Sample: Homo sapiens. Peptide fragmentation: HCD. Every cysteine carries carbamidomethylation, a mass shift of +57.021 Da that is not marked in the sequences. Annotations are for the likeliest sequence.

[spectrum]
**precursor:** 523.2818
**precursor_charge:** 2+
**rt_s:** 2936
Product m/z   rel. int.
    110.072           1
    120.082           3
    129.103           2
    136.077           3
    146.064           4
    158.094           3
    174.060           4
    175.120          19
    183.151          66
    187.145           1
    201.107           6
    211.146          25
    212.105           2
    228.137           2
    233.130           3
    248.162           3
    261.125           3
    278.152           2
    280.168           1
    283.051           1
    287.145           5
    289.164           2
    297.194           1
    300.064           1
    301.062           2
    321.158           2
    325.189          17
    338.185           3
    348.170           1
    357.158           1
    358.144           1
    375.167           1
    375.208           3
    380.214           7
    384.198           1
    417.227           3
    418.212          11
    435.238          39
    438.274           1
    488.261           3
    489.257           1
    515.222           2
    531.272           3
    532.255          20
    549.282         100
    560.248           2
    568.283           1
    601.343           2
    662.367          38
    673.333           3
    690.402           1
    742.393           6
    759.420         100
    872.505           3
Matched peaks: 175.120 -> y1 +R, 338.185 -> y2 +Y, 435.238 -> y3 +P, 549.282 -> y4 +N, 662.367 -> y5 +I, 759.420 -> y6 +P, 380.214 -> y6 2+, 872.505 -> y7 +L, 174.060 -> b1 +[Acetyl]-M, 287.145 -> b2 +L, 384.198 -> b3 +P, 158.094 -> y1-NH3, 321.158 -> y2-NH3, 417.227 -> y3-H2O, 418.212 -> y3-NH3, 531.272 -> y4-H2O, 532.255 -> y4-NH3, 742.393 -> y6-NH3, 146.064 -> a1, 183.151 -> internal-LP-CO, 211.146 -> internal-LP, 212.105 -> internal-NP, 228.137 -> internal-IN, 233.130 -> internal-PY-CO, 261.125 -> internal-PY, 325.189 -> internal-PIN, 375.167 -> internal-NPY, 438.274 -> internal-LPIN, 136.077 -> imm(Y)
Interpretation: [Acetyl]-MLPINPYR
Confidence: secure, 99%
Chemical formula: C48H76N12O12S; Bonds covered: 7 of 7; Protein match: Leucine-rich repeat transmembrane protein FLRT1 (FLRT1, Q9NZU1); Position in protein: 621-628; Order not shown by the fragments: none